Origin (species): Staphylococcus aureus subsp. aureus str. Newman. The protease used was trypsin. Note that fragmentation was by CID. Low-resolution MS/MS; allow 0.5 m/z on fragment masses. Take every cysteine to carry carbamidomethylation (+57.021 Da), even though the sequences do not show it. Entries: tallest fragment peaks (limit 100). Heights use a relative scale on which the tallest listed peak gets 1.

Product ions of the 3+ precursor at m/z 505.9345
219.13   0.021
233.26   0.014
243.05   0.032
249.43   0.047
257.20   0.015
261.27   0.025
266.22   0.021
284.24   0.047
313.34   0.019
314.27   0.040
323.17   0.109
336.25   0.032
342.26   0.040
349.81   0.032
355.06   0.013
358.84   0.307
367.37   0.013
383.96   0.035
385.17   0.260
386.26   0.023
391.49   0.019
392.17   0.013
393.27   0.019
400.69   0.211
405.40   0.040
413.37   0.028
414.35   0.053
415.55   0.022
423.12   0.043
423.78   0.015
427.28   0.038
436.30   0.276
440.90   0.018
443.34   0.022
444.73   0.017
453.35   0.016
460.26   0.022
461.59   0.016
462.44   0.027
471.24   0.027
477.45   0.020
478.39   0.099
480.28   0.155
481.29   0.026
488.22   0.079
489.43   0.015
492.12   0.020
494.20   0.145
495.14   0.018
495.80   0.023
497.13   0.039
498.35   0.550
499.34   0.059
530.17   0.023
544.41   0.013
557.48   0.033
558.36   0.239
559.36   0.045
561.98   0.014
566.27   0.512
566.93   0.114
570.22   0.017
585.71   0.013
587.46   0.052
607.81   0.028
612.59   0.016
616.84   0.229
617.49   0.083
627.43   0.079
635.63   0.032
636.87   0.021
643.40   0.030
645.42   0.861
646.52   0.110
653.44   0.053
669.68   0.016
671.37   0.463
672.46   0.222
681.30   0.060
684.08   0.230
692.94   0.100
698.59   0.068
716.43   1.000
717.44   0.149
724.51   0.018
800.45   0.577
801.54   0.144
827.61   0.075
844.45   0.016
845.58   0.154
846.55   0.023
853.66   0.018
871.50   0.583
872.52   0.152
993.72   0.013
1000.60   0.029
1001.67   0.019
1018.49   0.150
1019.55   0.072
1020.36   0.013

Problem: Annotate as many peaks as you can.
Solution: y2+ at 284.24 | y3+ at 385.17 | y4+ at 498.35 | y5+ at 645.42 | y5++ at 323.17 | y6+ at 716.43 | y6++ at 358.84 | y7+ at 845.58 | y12++ at 692.94 | b3+ at 342.26 | b5+ at 558.36 | b6+ at 671.37 | b6++ at 336.25 | b7+ at 800.45 | b7++ at 400.69 | b8+ at 871.50 | b8++ at 436.30 | b9+ at 1018.49 | b10++ at 566.27 | b11++ at 616.84 | y2-H2O+ at 266.22 | y5-H2O+ at 627.43 | y12-H2O++ at 684.08 | a3+ at 314.27 | y3+ M+1 at 386.26 | y4+ M+1 at 499.34 | b5+ M+1 at 559.36 | y5+ M+1 at 646.52 | b6+ M+1 at 672.46 | y6+ M+1 at 717.44 | b7+ M+1 at 801.54 | y7+ M+1 at 846.55 | b8+ M+1 at 872.52 | b9+ M+1 at 1019.55

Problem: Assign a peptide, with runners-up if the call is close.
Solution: MPISELEAFLTEK[Label:13C(6)15N(2)]
Probability correct: 99%

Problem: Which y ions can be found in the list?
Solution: y2, y3, y4, y5, y6, y7 and y12.

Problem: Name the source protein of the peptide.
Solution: Glycine--tRNA ligase (glyQS, A6QHA8), residues 448 to 460.